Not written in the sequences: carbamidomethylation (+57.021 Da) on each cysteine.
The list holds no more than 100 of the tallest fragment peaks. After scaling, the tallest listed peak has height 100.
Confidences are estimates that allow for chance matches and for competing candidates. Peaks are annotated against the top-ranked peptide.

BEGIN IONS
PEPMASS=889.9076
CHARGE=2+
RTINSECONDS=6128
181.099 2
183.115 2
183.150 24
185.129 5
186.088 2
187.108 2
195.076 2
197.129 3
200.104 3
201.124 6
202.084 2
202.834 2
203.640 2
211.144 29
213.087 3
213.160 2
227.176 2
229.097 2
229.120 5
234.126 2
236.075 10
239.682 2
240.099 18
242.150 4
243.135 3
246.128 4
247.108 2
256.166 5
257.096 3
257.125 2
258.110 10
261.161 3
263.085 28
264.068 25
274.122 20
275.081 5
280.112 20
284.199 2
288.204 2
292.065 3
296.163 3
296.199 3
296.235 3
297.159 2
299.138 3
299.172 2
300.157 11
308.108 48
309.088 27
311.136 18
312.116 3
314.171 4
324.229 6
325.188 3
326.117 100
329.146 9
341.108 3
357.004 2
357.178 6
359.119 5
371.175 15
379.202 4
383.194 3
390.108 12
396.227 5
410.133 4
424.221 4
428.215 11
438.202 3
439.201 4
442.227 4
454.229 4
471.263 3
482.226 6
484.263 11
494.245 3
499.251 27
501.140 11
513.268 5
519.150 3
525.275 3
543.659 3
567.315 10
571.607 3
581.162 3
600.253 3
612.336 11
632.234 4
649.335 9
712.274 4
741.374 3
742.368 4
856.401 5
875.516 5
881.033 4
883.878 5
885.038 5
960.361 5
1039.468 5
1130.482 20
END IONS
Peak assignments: 326.117: y_2+, 439.201: y_3+, 649.335: y_5+, 300.157: b_3+, 428.215: b_4+, 499.251: b_5+, 612.336: b_6+, 741.374: b_7+, 856.401: b_8+, 1130.482: b_10+, 308.108: y_2-H2O+, 482.226: b_5-NH3+, 296.163: int. ALE-H2O, 311.136: int. EQA-H2O, 314.171: int. ALE, 324.229: int. PLI, 329.146: int. EQA, 341.108: int. EDN-H2O, 357.178: int. VEQ, 359.119: int. EDN, 371.175: int. CPL, 390.108: int. DNC, 442.227: int. EQAL, 484.263: int. CPLI, 519.150: int. EDNC
Possible identities:
1. AVEQALEDNCPLICF [confident, 99%]
Molecular formula: C76H119N19O26S2; Calculated monoisotopic mass: 1777.8015 Da; Precursor error: -0.5 ppm; Backbone bonds with an ion: 9 of 14; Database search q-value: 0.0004; Precursor neutral mass: 1777.801 Da; Residues the ladder does not order: A1-E3, N9-C10, P11-L12, C14-F15

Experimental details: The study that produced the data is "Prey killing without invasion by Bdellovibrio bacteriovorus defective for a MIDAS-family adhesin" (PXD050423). Proteomics of empty E. coli prey bdelloplasts left after predation by a Bdellovibrio bacteriovorus mutant lacking the MIDAS adhesin gene bd0875. The aim was to show that predator proteins secreted during failed invasion remain in the dead prey. A single enriched sample was analysed. Peptides were produced with trypsin as the protease. Mass spectrometer: Q Exactive. Fragmentation method: HCD.